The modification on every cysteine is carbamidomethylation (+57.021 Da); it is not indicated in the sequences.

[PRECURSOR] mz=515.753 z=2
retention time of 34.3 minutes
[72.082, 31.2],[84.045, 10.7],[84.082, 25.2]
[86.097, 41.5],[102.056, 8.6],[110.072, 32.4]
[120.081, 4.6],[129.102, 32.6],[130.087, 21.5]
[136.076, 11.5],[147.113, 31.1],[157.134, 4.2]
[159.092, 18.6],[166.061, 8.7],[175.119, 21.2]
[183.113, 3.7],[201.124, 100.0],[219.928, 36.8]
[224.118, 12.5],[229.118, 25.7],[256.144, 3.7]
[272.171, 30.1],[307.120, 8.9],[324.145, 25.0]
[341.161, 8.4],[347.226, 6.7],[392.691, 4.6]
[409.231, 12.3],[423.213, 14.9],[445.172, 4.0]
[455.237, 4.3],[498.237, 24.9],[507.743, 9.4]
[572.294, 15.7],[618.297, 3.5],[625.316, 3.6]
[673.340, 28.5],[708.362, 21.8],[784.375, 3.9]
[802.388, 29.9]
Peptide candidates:
1. DLETYHPR	almost certain
Calculated mass: 1029.4880 Da | Protein match: Myomesin and myosin binding protein (MnM, Q9VZT8) | Location: 993-1000 | Residues whose order the peaks leave open: D1-L2
Fragment assignments:
immonium E-H2O: 84.05
immonium L/I: 86.10
immonium E: 102.06
immonium H: 110.07
immonium Y: 136.08
y1: 175.12
a2: 201.12
b2: 229.12
y2: 272.17
y6-H2O++: 392.69
y3: 409.23
y4: 572.29
y5: 673.34
y6-H2O: 784.38
y6: 802.39

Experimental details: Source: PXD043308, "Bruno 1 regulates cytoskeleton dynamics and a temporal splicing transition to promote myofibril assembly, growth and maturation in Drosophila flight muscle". The biological material was derived from Drosophila melanogaster. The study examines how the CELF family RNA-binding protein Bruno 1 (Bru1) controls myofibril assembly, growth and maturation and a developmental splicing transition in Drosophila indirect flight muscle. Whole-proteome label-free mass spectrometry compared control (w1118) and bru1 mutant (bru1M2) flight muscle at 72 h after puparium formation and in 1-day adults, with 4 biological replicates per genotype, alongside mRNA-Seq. Experimental condition: material: flight muscle. The peptides come from proteins digested with trypsin. The spectra come from Q Exactive HF, and fragmentation was by HCD.